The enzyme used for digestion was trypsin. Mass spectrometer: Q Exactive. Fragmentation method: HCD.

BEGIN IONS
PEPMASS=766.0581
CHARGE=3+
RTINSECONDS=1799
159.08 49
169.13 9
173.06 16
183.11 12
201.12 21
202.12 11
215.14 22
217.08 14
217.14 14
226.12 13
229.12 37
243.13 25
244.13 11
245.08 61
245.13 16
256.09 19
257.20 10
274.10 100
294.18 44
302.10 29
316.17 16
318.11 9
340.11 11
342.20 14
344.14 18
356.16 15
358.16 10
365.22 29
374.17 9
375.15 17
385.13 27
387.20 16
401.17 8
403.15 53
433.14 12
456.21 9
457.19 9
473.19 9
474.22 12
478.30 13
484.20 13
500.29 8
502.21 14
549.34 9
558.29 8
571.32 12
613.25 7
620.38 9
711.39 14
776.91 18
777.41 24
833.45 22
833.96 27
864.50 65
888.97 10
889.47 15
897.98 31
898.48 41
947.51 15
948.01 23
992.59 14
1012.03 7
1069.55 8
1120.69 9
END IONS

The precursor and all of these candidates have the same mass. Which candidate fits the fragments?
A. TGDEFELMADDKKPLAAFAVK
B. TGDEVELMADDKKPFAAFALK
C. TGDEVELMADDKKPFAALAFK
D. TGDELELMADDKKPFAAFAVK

C
Matches (b and y ions) = 6 for A, 17 for B, 20 for C and 6 for D.

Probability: 0.99
Identified fragments: b2+ 159.08, int. GD 173.06, y3++ 183.11, int. EV-CO 201.12, int. EL-CO 215.14, int. DE-CO 217.08, int. LM-CO 217.14, int. EV 229.12, int. EL 243.13, int. DK 244.13, int. DE 245.08, int. LM 245.13, b3-H2O+ 256.09, int. KK 257.20, b3+ 274.10, y2+ 294.18, int. GDE 302.10, int. PFA 316.17, int. MAD 318.11, int. VEL 342.20, int. DEV 344.14, int. ELM-H2O 356.16, int. EVE 358.16, y3+ 365.22, int. ELM 374.17, a4+ 375.15, b4-H2O+ 385.13, int. PFAA 387.20, int. GDEV 401.17, b4+ 403.15, int. MADD 433.14, int. DEVE 473.19, a5+ 474.22, y4+ 478.30, b5-H2O+ 484.20, int. PFAAL 500.29, b5+ 502.21, y5+ 549.34, int. PFAALA 571.32, b6-H2O+ 613.25, y6+ 620.38, y13++ 711.39, y14++ 776.91, y14++ 13C 777.41, y15++ 833.45, y15++ 13C 833.96, y8+ 864.50, y16-H2O++ 888.97, y16-H2O++ 13C 889.47, y16++ 897.98, y16++ 13C 898.48, y17++ 947.51, y17++ 13C 948.01, y9+ 992.59, y18++ 1012.03, y19++ 1069.55, y10+ 1120.69